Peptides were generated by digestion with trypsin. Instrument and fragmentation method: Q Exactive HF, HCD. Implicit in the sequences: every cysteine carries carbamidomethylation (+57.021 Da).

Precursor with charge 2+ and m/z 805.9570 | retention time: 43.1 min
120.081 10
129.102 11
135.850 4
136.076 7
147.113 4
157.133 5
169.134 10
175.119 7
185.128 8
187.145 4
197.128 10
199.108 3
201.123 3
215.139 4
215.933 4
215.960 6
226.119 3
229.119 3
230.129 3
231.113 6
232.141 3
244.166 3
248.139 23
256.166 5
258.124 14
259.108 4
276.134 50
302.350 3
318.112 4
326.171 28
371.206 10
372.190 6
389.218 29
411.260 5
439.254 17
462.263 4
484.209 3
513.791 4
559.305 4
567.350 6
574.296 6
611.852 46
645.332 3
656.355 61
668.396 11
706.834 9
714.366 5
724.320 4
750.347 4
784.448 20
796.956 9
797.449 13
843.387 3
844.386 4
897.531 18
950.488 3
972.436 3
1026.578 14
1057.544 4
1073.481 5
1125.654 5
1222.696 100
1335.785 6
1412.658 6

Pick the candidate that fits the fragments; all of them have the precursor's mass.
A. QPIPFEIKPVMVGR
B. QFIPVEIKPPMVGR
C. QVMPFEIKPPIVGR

B

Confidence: 99%
Matched peaks: 175.119: y1 | 232.141: y2 | 559.305: y5 | 656.355: y6 | 784.448: y7 | 897.531: y8 | 1026.578: y9 | 513.791: y9^2+ | 1125.654: y10 | 1222.696: y11 | 611.852: y11^2+ | 1335.785: y12 | 668.396: y12^2+ | 276.134: b2 | 389.218: b3 | 258.124: b2-H2O | 259.108: b2-NH3 | 371.206: b3-H2O | 372.190: b3-NH3 | 248.139: a2 | 796.956: precursor-H2O^2+ | 797.449: precursor-NH3^2+ | 169.134: internal-PV-CO | 197.128: internal-PV | 201.123: internal-VE-CO | 229.119: internal-VE | 326.171: internal-PVE | 439.254: internal-IPVE | 567.350: internal-PVEIK | 120.081: imm(F)